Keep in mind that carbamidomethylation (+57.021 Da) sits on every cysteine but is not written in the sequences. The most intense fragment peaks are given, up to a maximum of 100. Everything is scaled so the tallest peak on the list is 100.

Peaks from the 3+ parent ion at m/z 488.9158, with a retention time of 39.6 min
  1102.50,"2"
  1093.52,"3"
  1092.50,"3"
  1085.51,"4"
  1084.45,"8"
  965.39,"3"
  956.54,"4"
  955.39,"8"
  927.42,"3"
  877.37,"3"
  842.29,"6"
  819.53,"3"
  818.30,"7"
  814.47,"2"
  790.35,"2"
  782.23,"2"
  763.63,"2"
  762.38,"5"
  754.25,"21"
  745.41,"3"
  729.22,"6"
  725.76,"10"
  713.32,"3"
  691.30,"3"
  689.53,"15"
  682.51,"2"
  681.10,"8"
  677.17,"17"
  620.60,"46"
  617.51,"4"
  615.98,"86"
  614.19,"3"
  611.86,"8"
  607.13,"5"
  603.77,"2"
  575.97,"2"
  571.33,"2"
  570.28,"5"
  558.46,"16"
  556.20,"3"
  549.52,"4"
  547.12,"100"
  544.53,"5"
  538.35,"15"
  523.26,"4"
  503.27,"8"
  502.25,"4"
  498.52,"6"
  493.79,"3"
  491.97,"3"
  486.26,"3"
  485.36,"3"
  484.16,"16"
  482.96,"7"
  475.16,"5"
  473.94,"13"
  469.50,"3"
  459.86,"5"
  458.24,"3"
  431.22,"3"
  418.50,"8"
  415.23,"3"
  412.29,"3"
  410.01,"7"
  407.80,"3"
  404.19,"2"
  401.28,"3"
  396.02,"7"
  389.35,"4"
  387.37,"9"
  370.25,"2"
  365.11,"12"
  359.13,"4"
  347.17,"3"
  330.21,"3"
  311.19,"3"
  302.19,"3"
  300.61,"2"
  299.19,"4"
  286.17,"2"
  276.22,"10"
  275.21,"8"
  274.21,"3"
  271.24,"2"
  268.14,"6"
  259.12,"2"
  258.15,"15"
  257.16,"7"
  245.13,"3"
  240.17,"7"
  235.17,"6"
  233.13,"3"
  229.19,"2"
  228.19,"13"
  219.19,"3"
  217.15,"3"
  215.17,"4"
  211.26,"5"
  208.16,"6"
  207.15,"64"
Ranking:
1. SFDENVRDILEK, probability 0.99
Precursor error: -0.0 ppm
Matched intensity: 28%
Bond coverage: 7 of 11
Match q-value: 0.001
Protein match: Putative amidohydrolase YhaA (yhaA, O07598)
Residues: 266-277
Order not fixed by the main ion series: E4-V6, R7-D8, E11-K12
Ions assigned: 615.98 [y10(2+)], 207.15 [a2], 558.46 [y9(2+)], 689.53 [y11(2+)], 258.15 [y2-18], 276.22 [y2], 387.37 [y6(2+)], 235.17 [b2], 502.25 [y4], 389.35 [y3]

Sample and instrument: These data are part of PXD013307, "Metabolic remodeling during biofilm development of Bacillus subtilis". Sample origin: Bacillus subtilis subsp. subtilis NCIB 3610 = ATCC 6051 = DSM 10. Digestion: trypsin. Which fragmentation method? HCD. Fragment masses are of low resolution, good to about 0.5 m/z.